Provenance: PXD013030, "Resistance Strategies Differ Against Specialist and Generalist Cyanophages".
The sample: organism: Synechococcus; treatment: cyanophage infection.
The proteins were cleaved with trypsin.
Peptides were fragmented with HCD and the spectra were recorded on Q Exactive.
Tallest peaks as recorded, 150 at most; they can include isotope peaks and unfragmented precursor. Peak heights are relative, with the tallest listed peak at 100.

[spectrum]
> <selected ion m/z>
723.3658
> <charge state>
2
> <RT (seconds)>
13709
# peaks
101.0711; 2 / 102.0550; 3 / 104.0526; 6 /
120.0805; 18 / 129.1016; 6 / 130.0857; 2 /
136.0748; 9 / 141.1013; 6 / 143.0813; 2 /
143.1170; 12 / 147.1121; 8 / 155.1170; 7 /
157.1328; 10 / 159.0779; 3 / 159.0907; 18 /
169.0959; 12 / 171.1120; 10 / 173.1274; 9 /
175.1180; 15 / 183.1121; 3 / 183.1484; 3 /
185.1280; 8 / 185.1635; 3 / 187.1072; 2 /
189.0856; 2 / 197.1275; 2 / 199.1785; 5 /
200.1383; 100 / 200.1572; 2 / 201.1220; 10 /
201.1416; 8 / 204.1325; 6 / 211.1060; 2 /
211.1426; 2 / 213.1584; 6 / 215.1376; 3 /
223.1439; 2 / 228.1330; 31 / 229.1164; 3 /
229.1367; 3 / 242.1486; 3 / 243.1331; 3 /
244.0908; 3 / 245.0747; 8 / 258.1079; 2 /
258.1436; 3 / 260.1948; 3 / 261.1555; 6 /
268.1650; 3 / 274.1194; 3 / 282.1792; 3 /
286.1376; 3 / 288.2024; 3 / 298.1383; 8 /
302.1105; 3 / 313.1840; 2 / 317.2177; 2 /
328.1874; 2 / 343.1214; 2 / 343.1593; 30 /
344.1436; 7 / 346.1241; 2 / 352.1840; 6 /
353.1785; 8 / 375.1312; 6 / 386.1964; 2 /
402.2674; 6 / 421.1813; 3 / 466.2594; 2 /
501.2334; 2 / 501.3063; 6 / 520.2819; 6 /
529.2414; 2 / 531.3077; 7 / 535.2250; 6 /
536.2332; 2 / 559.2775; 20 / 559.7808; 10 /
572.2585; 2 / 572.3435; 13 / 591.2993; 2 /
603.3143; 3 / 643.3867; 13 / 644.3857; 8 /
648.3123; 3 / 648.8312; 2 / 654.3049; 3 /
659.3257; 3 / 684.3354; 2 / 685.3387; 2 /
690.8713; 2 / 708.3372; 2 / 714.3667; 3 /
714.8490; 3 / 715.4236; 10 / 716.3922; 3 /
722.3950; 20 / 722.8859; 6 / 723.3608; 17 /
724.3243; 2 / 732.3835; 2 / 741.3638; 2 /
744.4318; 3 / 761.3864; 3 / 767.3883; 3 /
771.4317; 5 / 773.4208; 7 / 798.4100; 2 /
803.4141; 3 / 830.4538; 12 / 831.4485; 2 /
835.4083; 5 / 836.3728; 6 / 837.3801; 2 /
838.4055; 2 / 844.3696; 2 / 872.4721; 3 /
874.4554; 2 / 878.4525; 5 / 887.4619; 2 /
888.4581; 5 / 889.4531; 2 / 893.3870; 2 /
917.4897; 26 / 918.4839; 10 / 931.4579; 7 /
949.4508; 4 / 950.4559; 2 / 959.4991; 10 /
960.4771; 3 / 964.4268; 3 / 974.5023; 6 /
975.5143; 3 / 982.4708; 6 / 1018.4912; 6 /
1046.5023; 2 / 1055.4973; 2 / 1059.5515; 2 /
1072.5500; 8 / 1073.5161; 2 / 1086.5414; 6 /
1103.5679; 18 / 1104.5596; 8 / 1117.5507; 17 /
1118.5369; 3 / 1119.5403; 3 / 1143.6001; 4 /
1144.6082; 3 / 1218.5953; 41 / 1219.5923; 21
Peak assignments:
147.1121 → y1
260.1948 → y2
402.2674 → y4
531.3077 → y5
715.4236 → y7
830.4538 → y8
917.4897 → y9
1103.5679 → y10
1218.5953 → y11
228.1330 → b2
343.1593 → b3
529.2414 → b4
129.1016 → y1-H2O
130.0857 → y1-NH3
1086.5414 → y10-NH3
200.1383 → a2
714.8490 → precursor-NH3++
723.3608 → precursor++
143.0813 → int(AA)
157.1328 → int(AI-CO)
185.1280 → int(AI)
201.1220 → int(LD-CO)
215.1376 → int(IE-CO)
229.1164 → int(LD)
243.1331 → int(IE)
274.1194 → int(WS)
302.1105 → int(DW)
102.0550 → imm(E)
159.0907 → imm(W)
201.1416 → a2 isotope
229.1367 → b2 isotope
1219.5923 → y11 isotope
Candidates, best first:
  [Carbamidomethyl]-GLDWSDAIEAALK (prob. 65%)